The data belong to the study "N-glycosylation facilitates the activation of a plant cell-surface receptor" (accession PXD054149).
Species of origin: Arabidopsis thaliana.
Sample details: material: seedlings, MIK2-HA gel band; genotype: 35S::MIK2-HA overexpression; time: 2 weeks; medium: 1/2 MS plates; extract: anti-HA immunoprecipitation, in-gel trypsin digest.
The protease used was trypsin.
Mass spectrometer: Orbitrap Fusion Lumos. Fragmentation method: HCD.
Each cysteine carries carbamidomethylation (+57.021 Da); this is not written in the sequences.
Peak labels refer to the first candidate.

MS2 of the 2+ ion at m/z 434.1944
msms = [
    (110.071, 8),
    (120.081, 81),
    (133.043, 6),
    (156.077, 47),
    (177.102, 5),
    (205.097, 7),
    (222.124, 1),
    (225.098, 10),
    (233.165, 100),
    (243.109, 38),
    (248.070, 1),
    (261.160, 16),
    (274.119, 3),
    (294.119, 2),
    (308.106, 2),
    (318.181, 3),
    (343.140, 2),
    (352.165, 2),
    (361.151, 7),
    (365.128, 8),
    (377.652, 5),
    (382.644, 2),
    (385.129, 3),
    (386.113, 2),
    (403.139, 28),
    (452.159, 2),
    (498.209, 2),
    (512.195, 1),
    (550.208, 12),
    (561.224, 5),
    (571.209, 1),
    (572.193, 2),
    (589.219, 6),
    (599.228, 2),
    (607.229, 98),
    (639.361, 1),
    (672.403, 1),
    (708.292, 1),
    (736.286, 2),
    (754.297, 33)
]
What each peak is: {"110.071": "immonium H", "120.081": "immonium F", "133.043": "immonium C(cam)", "156.077": "y1", "177.102": "int(FG-CO)", "205.097": "int(FG)", "225.098": "y2-H2O", "233.165": "a2", "243.109": "y2", "248.070": "int(CS)", "261.160": "b2", "308.106": "int(FC)", "318.181": "b3", "352.165": "int(FGF)", "365.128": "int(GFC)", "377.652": "y6 2+", "385.129": "y3-H2O", "403.139": "y3", "452.159": "int(GFCS)", "512.195": "int(FGFC)", "550.208": "y4", "589.219": "y5-H2O", "607.229": "y5", "736.286": "y6-H2O", "754.297": "y6"}
Top candidate: LFGFCSH (confidence 0.99)
Chemical formula: C40H54N10O10S | Precursor error: -0.3 ppm | Share of listed intensity explained: 94% | Bond coverage: 6 of 6 | Precursor neutral mass: 866.374 Da | Specificity: one end was not made by the enzyme